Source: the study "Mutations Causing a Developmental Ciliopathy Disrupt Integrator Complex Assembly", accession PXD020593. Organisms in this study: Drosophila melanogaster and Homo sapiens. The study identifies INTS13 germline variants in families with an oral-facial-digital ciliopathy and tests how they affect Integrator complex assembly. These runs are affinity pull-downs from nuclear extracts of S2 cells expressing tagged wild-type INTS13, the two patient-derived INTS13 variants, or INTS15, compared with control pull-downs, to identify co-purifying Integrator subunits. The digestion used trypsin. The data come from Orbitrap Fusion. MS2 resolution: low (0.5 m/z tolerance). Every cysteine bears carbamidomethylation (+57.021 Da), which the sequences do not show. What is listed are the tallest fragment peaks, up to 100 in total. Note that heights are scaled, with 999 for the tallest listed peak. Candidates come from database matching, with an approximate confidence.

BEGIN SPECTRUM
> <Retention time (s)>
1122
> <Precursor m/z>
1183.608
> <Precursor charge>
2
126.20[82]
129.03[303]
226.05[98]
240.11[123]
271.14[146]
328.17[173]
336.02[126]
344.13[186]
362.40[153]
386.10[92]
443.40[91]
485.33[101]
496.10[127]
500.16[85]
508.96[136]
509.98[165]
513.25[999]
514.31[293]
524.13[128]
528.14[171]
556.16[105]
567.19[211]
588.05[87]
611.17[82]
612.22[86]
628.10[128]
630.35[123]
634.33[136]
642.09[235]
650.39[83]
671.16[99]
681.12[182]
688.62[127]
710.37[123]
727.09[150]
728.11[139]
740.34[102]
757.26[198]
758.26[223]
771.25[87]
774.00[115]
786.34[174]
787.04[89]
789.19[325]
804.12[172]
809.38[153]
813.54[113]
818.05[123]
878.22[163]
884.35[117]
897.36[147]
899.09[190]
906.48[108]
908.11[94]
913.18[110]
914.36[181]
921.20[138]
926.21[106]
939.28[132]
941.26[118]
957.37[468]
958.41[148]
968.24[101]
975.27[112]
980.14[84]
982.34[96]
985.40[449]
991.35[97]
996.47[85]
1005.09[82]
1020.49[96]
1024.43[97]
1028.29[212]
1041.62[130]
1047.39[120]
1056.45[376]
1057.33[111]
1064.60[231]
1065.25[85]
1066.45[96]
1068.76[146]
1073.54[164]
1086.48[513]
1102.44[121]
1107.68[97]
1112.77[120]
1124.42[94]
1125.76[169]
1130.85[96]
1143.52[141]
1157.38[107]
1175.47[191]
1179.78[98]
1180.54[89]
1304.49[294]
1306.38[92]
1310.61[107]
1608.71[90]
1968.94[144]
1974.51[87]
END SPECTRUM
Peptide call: AAQKETEQVAQPQPAFEPQLR
Confidence: 99%
Modifications: none; Chemical formula: C103H164N30O34; Calculated mass: 2365.2026 Da; Matched intensity: 27%; Protein: Telomere-associated protein RIF1 (Rif1, Q9XZ34); Protein's organism: Drosophila melanogaster
Fragment ions:
  271.14 b3 or y2-NH3
  500.16 a5
  513.25 y4
  514.31 y4 13C
  528.14 b5
  611.17 b6-H2O
  612.22 b6-NH3
  740.34 b7-H2O
  758.26 b7
  789.19 y6
  957.37 y8
  958.41 y8 13C
  985.40 b9
  1056.45 b10
  1057.33 b10 13C
  1310.61 y11
  1608.71 y14